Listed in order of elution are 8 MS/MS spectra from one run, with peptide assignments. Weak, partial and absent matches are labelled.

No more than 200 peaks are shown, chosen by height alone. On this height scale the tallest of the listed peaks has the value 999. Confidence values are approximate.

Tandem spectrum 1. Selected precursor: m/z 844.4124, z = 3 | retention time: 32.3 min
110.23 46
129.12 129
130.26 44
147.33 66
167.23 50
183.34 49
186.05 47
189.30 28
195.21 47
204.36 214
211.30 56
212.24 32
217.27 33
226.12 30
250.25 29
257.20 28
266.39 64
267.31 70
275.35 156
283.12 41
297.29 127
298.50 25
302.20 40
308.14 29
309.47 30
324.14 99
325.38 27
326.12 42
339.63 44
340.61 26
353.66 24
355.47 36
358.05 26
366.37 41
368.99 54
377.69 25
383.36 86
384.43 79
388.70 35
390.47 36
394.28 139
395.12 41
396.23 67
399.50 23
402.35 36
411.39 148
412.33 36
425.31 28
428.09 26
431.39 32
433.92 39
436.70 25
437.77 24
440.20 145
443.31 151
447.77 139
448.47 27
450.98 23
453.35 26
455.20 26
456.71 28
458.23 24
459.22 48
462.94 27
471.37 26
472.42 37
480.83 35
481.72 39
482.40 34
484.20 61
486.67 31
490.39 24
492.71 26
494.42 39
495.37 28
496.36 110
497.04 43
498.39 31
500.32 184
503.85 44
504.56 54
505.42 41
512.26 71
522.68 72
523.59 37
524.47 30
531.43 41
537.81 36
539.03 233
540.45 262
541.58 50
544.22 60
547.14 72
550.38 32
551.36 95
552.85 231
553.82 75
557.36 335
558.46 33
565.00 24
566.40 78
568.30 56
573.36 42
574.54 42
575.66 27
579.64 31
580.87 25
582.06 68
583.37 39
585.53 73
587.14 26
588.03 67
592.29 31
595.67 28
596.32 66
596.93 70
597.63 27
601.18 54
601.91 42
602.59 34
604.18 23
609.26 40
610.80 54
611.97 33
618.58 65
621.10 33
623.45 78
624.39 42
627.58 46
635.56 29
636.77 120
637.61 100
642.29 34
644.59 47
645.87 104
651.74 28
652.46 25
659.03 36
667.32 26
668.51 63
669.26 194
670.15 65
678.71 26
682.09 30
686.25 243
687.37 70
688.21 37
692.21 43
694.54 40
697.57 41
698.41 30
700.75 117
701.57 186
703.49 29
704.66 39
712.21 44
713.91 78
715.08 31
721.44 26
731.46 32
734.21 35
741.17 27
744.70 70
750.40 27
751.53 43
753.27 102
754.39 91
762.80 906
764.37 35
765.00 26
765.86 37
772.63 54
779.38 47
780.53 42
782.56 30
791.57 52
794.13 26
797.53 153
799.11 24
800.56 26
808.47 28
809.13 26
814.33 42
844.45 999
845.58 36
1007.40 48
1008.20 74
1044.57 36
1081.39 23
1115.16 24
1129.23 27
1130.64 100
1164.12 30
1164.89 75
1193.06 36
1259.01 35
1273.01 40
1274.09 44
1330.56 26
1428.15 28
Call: SEGHEEKPLPPAQSQTQEGGPAAGK at M+1
Probability correct: 90%
Other candidates: none
Explained peaks: Imm-H (110.23), y1-H2O (129.12), y2 (204.36), b2 (217.27), y3 (275.35), a4 (383.36), b4 (411.39), b4 M+1 (412.33), y5 (443.31), b8^2 (447.77), y6 (500.32), b5 or y7-NH3 (540.45), b10^2 (552.85), y7 (557.36), y7 M+1 (558.46), b12^2 (636.77), b6 (669.26), b6 M+1 (670.15), y8 (686.25), y8 M+1 (687.37), y15^2 (713.91), y16^2 (762.80), b7 or y9-NH3 (797.53), y12 (1130.64)

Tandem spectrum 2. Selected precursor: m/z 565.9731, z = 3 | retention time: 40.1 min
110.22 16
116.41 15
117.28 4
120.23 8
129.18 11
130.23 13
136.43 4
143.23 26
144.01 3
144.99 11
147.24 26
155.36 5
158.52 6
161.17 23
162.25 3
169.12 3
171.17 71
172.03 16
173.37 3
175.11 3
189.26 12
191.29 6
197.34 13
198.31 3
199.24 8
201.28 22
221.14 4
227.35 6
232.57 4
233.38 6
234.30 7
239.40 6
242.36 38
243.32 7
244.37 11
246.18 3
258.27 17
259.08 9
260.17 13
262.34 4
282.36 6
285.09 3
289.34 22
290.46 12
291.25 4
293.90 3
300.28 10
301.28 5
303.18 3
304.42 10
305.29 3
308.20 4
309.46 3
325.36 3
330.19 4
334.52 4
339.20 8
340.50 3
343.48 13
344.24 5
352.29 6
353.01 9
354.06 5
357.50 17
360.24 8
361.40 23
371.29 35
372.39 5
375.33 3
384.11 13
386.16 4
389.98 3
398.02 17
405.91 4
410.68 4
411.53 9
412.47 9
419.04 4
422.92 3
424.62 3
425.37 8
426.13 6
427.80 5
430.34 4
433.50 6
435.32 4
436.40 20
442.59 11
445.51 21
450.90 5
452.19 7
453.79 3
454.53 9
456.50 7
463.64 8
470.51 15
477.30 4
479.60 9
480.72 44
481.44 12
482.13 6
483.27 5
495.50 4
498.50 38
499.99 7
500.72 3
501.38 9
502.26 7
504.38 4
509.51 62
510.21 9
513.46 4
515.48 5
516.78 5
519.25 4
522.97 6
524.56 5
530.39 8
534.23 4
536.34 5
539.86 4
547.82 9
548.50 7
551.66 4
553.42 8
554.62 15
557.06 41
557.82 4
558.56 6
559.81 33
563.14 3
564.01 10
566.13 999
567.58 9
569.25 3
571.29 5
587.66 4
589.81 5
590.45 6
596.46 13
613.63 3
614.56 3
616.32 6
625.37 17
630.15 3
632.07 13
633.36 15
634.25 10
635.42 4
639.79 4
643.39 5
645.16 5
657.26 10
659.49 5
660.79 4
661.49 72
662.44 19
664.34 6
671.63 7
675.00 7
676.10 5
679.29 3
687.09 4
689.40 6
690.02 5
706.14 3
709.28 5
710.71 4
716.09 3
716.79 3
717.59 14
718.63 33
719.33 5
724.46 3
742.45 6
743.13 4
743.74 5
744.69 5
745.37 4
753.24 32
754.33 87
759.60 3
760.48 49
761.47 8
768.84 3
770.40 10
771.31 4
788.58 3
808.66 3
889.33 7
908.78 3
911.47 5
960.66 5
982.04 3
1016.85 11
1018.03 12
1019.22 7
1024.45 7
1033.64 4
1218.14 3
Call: EQNHIMAERNVLLK at M+1
Probability correct: 55%
Other candidates: none
Explained peaks: Imm-H (110.22), y1-H2O (129.18), y1 (147.24), y2-H2O (242.36), b2 (258.27), y2 (260.17), y4-H2O (454.53), b4 (509.51), p-H2O^3 (559.81), b12^2 (718.63), b6 (753.24)

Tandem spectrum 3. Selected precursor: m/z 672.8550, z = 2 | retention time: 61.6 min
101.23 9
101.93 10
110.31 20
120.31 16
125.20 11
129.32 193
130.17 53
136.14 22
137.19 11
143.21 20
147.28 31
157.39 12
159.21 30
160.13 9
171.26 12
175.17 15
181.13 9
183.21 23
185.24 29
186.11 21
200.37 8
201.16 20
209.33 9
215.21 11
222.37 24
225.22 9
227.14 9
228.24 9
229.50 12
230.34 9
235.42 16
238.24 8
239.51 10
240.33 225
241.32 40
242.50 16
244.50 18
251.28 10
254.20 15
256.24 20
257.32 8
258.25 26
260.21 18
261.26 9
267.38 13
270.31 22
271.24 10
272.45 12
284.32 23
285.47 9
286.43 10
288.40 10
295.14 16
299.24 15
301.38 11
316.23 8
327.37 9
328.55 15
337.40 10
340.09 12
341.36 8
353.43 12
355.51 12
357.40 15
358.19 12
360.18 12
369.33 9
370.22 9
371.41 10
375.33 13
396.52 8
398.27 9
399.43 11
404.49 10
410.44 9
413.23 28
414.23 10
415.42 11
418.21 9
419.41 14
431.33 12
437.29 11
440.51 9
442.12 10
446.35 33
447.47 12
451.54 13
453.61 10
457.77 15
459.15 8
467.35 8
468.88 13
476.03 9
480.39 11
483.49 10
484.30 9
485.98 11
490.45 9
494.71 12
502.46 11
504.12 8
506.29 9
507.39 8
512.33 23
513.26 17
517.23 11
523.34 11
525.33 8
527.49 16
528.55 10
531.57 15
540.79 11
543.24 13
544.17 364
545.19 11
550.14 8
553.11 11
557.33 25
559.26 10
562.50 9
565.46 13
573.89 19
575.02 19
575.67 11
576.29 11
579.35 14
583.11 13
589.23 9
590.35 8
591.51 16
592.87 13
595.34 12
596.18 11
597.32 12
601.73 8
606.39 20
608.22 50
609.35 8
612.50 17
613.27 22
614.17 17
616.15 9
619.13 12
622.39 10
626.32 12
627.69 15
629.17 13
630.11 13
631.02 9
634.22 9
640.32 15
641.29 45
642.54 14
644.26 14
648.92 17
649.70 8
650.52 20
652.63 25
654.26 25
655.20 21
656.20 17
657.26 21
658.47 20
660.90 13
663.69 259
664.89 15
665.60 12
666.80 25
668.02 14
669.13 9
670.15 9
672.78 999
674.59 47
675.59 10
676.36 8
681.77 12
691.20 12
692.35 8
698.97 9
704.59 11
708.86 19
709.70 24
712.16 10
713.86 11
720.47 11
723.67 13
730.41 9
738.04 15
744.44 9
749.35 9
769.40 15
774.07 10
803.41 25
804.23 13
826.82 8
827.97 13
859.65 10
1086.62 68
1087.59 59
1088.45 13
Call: EKPWEVEWLK at M+1
Probability correct: 85%
Other candidates: none
Explained peaks: y1-H2O (129.32), y1 (147.28), Imm-W (159.21), b2-H2O (240.33), b2 (258.25), y2 (260.21), y3 (446.35), y3 M+1 (447.47), y8^2 (544.17), y9^2 (608.22), p-H2O^2 (663.69), y8 (1086.62)

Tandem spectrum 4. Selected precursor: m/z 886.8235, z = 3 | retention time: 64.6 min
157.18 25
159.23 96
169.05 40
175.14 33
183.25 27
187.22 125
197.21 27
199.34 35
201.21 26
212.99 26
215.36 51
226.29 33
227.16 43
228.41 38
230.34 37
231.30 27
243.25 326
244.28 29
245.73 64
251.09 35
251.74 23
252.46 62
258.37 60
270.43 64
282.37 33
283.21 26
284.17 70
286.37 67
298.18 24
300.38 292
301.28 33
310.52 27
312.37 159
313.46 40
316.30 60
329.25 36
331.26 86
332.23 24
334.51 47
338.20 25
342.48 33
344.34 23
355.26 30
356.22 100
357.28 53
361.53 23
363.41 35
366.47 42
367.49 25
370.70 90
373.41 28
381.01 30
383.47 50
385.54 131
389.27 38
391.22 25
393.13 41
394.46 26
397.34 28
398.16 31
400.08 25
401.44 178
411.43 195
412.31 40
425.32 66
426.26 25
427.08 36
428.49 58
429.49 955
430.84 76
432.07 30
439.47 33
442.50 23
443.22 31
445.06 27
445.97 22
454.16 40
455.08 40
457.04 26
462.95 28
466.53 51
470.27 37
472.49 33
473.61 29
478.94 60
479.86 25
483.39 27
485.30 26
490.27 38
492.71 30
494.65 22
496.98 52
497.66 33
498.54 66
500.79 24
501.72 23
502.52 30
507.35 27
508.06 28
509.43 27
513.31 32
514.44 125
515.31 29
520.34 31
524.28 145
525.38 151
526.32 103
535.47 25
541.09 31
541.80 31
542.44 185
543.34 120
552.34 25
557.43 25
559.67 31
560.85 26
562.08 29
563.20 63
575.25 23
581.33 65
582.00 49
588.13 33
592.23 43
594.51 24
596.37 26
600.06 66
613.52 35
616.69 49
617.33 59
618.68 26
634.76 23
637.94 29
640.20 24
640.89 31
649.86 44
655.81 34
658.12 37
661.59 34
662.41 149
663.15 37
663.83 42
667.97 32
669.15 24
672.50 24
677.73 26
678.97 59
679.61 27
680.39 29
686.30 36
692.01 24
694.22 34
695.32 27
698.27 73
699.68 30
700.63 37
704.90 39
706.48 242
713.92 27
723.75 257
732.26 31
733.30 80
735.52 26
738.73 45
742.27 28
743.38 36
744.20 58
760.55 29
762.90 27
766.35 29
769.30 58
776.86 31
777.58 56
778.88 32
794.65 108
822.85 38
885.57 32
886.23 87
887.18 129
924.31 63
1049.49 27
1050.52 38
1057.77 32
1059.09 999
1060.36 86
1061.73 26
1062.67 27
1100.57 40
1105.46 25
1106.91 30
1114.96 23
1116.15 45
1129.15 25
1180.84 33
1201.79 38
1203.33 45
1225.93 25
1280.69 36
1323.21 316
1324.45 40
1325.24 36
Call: SVIEIPTAPVDN[+0.9840]VPSAESKPQIPIR
Probability correct: 65%
Other candidates: SVIEIPTAPVDNVPSAESKPQ[+0.9840]IPIR - 10%; SVIEIPTAPVDNVPSAESKPQIPIR at M+1 - 10%
Explained peaks, assuming the first: a2 (159.23), b2 (187.22), b3 (300.38), y3 (385.54), a4 (401.44), b4-H2O (411.43), b4-H2O M+1 (412.31), b4 (429.49), y4 (498.54), b5 (542.44), y6 (723.75), y20^2 (1059.09), y11 (1225.93), y12 (1323.21)

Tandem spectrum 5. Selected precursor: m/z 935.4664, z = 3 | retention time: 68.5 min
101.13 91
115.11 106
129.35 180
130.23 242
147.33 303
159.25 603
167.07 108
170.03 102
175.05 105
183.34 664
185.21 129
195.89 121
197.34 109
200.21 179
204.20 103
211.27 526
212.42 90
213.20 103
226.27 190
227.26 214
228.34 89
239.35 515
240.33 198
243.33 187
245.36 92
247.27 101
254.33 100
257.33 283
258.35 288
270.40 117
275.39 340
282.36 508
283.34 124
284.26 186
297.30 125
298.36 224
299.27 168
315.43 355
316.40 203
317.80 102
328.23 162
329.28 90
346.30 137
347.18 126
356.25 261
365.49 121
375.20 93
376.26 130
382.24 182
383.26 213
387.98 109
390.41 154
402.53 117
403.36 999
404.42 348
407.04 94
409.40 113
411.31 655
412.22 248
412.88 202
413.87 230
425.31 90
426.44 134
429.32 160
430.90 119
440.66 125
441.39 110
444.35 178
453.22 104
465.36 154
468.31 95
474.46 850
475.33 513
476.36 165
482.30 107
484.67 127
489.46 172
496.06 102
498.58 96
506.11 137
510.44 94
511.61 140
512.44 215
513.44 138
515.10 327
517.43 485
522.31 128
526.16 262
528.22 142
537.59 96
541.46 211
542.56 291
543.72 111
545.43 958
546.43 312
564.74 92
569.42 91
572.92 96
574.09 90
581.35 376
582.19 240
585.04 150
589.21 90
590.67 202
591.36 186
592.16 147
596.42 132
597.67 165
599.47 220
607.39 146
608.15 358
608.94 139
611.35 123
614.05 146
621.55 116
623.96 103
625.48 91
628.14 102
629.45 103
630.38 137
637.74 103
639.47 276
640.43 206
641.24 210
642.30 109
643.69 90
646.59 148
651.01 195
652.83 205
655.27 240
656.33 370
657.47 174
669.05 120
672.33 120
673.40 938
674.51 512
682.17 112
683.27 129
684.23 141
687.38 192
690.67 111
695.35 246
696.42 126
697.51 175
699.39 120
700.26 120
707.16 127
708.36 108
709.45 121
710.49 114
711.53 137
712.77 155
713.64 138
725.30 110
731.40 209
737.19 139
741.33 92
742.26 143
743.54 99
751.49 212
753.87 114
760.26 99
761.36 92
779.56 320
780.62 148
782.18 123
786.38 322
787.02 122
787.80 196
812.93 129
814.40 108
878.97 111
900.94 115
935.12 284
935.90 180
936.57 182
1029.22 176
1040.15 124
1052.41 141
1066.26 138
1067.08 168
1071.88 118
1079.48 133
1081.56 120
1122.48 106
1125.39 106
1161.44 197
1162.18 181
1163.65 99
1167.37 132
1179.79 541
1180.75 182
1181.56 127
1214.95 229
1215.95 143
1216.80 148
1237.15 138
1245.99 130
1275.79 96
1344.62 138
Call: THPEWQVATEPIAEWQNIQAAGAQK at M+1
Probability correct: 70%
Other candidates: THPEWQVATEPIAEWQN[+0.9840]IQAAGAQK - 10%; THPEWQVATEPIAEWQ[+0.9840]NIQAAGAQK - 10%
Explained peaks, assuming the first: y1 (147.33), Imm-W (159.25), a2 (211.27), b2 (239.35), y2 (275.39), y3 (346.30), y4 (403.36), y4 M+1 (404.42), b4 (465.36), y5 (474.46), y10^2 (515.10), y6 (545.43), y6 M+1 (546.43), y11^2 (608.15), y7 (673.40), y7 M+1 (674.51), b6 (779.56), b6 M+1 (780.62), b18^2 (1066.26), b10 (1179.79), b10 M+1 (1180.75), y11 (1214.95), y11 M+1 (1215.95)

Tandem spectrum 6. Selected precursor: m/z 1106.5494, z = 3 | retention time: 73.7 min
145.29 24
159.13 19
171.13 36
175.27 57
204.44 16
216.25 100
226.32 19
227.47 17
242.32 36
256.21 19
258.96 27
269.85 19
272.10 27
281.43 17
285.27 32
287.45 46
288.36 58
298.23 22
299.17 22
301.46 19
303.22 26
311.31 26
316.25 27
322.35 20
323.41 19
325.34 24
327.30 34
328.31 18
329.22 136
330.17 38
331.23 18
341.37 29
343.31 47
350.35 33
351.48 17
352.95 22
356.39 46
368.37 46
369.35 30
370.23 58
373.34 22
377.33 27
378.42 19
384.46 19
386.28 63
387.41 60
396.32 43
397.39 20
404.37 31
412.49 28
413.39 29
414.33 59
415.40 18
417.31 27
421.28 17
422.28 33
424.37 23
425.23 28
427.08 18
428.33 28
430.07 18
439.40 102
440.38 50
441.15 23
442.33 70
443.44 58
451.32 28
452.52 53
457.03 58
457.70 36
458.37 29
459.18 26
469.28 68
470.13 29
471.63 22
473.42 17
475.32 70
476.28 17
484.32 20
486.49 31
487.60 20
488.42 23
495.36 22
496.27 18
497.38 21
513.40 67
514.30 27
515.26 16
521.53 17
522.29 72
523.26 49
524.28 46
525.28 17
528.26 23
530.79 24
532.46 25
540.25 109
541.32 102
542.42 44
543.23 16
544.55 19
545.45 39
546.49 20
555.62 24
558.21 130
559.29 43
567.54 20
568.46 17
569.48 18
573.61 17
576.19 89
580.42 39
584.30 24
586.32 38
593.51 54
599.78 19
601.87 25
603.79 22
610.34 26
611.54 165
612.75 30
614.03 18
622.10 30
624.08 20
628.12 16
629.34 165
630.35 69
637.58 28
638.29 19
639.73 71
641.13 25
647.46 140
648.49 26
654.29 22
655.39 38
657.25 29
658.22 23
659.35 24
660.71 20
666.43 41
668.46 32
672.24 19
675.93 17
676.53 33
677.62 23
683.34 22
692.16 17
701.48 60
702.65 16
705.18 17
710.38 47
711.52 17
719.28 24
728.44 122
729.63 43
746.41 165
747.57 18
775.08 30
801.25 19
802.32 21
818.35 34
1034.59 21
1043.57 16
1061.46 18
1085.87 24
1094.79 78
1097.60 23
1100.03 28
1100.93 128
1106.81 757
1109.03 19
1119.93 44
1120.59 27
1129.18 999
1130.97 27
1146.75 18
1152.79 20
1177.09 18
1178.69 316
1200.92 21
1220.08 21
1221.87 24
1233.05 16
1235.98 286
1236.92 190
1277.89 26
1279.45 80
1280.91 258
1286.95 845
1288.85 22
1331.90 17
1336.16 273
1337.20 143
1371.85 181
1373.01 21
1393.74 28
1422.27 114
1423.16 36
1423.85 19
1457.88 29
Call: SGASTATAVTDVPSGN[+0.9840]LAGAGEAGKLEEVMQELR
Probability correct: 80%
Other candidates: none
Explained peaks: y1 (175.27), b3 (216.25), y2 (288.36), b4 (303.22), b5 (404.37), y3 (417.31), b6 (475.32), b6 M+1 (476.28), y4 (545.45), b7-H2O (558.21), b7-H2O M+1 (559.29), b7 (576.19), b8-H2O (629.34), b8-H2O M+1 (630.35), b8 (647.46), b8 M+1 (648.49), y5 (676.53), b9-H2O (728.44), b9-H2O M+1 (729.63), b9 (746.41), b9 M+1 (747.57), p-H2O^3 (1100.93), y22^2 (1129.18), y23^2 (1178.69), y24^2 (1235.98), y25^2 (1286.95), y26^2 (1336.16), y27^2 (1371.85), y28^2 (1422.27)

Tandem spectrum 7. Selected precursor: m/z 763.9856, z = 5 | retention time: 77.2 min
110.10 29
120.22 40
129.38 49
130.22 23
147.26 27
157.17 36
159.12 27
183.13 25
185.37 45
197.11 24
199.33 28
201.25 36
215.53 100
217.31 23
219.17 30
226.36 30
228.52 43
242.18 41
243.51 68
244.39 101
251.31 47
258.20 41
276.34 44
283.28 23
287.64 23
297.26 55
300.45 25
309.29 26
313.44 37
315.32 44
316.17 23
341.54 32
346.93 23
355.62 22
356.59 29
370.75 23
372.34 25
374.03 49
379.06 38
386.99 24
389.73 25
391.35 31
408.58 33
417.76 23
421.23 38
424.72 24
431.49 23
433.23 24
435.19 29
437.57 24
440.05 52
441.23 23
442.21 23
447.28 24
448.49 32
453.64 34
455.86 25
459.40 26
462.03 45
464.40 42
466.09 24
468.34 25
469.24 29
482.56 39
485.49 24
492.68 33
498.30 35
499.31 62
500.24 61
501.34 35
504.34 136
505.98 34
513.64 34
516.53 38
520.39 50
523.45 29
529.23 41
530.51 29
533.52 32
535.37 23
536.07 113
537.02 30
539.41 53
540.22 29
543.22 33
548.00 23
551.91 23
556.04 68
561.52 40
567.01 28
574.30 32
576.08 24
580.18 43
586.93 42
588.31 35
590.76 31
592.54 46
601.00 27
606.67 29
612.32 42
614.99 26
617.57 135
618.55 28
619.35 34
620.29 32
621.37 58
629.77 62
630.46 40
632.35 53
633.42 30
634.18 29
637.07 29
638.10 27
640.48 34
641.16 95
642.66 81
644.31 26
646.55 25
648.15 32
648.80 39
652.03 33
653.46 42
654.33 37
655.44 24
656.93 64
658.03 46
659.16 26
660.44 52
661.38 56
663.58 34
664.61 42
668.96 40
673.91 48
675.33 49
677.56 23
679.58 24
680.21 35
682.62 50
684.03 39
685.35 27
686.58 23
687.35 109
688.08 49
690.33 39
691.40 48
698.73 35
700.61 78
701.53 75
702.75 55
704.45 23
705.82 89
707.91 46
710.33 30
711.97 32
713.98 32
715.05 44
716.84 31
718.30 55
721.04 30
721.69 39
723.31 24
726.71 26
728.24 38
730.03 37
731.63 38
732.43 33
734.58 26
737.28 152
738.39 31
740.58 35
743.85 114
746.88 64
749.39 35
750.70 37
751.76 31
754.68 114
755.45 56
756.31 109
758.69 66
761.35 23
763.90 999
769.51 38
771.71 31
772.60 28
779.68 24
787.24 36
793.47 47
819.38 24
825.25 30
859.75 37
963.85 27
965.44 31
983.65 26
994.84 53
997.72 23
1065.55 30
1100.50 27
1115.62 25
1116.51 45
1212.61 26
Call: DYIHINIGALELSANHNILQIVDVC[+57.0215]HDVEKDEK at M+1
Probability correct: 45%
Other candidates: DYIHINIGALELSANHNILQ[+0.9840]IVDVC[+57.0215]HDVEKDEK - 20%; DYIHINIGALELSANHN[+0.9840]ILQIVDVC[+57.0215]HDVEKDEK - 15%; DYIHINIGALELSAN[+0.9840]HNILQIVDVC[+57.0215]HDVEKDEK - 10%
Explained peaks, assuming the first: Imm-H (110.10), b9^2 (499.31), b4 (529.23), b10^2 (556.04), b6 (756.31), b18^2 (994.84), b20^2 (1115.62)

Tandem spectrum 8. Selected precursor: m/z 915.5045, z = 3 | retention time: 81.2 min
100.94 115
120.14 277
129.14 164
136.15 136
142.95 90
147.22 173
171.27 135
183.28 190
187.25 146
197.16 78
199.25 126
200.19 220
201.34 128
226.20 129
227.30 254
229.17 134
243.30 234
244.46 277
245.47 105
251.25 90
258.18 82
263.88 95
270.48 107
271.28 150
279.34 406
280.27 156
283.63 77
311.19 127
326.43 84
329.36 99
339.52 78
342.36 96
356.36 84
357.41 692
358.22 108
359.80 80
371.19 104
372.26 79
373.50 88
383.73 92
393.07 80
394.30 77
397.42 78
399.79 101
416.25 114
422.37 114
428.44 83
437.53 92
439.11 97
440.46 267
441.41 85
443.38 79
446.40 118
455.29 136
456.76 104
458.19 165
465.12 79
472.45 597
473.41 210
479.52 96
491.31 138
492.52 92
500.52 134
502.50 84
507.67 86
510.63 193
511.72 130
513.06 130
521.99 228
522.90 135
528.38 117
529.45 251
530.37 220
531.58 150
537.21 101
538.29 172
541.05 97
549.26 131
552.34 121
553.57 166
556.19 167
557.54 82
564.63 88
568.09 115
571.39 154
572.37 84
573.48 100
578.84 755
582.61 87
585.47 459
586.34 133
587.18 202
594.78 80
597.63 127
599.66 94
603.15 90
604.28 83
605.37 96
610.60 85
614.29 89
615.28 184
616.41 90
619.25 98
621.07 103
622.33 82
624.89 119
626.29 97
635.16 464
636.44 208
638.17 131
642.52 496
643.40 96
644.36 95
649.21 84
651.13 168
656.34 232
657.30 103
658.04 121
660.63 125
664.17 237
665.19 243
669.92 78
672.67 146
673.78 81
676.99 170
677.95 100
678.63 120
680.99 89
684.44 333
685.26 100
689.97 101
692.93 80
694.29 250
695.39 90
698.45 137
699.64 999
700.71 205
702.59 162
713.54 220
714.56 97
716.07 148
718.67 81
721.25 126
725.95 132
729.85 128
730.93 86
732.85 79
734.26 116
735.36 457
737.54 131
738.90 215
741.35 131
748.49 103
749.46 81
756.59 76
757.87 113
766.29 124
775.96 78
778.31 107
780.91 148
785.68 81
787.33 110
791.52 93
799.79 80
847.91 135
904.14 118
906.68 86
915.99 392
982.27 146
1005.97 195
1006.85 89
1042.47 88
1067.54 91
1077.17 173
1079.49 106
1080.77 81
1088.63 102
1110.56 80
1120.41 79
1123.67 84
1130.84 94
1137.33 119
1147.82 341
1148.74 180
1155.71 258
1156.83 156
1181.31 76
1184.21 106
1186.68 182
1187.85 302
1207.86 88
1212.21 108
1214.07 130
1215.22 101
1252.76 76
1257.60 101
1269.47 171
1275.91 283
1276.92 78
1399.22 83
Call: GIIRPGTAFELLEAQAATGYVIDPIK at M+1
Probability correct: 60%
Other candidates: GIIRPGTAFELLEAQ[+0.9840]AATGYVIDPIK - 15%
Explained peaks, assuming the first: Imm-F (120.14), Imm-Y (136.15), y1 (147.22), b2 (171.27), y3 (357.41), y3 M+1 (358.22), b4 (440.46), b4 M+1 (441.41), y4 (472.45), y4 M+1 (473.41), y5 (585.47), y5 M+1 (586.34), b12^2 (635.16), y6 (684.44), y6 M+1 (685.26), b13^2 (699.64), b14^2 (735.36), y11 (1147.82), y11 M+1 (1148.74), b11 (1155.71), b11 M+1 (1156.83), y12 (1275.91), y12 M+1 (1276.92)

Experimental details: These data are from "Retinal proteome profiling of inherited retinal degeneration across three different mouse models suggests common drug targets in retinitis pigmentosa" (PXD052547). The sample analysed here came from Mus musculus. Experimental condition: material: retina; genotype: RhoP23H/WT heterozygous; health: retinitis pigmentosa model (autosomal dominant). Digestion protease: trypsin. The spectra come from Orbitrap Fusion Lumos, and fragmentation was by HCD. Fragments were measured at unit resolution, so match them within 0.5 m/z.